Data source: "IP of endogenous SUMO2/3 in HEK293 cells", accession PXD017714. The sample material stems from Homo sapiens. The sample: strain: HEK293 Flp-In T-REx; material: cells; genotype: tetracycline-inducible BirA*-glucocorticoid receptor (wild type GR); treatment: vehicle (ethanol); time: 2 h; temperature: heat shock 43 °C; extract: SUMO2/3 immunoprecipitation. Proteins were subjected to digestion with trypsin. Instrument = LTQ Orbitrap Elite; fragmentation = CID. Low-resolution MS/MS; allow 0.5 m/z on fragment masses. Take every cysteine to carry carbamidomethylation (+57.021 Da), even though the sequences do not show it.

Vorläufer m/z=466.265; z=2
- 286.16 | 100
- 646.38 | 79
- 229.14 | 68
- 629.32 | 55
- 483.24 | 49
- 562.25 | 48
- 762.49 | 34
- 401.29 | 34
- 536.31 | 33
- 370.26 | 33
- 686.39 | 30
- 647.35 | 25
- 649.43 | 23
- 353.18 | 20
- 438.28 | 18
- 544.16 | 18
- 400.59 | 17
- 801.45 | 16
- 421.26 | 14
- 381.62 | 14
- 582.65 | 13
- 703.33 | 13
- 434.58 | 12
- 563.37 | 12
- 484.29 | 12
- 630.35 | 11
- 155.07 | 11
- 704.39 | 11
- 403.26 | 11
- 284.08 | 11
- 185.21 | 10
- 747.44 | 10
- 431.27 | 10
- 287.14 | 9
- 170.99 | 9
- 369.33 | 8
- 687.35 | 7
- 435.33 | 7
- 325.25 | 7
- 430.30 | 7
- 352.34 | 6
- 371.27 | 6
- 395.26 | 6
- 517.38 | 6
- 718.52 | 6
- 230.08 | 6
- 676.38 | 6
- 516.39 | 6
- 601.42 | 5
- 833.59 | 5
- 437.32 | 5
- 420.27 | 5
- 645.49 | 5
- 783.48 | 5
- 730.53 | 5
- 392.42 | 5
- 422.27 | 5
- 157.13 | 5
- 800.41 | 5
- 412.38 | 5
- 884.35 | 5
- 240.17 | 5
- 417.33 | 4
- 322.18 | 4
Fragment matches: y2 +PL = 229.14, y3 +G = 286.16, y5 +LY = 562.25, y6 +N = 676.38, y7 +A = 747.44, b2 +AI = 185.21, b4 +AN = 370.26, b5 +L = 483.24, b6 +Y = 646.38, b7 +G = 703.33, b8 +P = 800.41, b4-NH3 = 353.18, b6-NH3 = 629.32, b7-NH3 = 686.39, b8-NH3 = 783.48, a2 = 157.13, b4 isotope = 371.27, b5 isotope = 484.29, y5 isotope = 563.37, b6-NH3 isotope = 630.35, b6 isotope = 647.35, b7-NH3 isotope = 687.35
Best match: AIANLYGPL, 99%
Modified residues: none; Calculated monoisotopic mass: 930.5175 Da; Intensity explained: 58%; Organism: Homo sapiens; Specificity: one end was not made by the enzyme; Residues the ladder does not order: A1-I2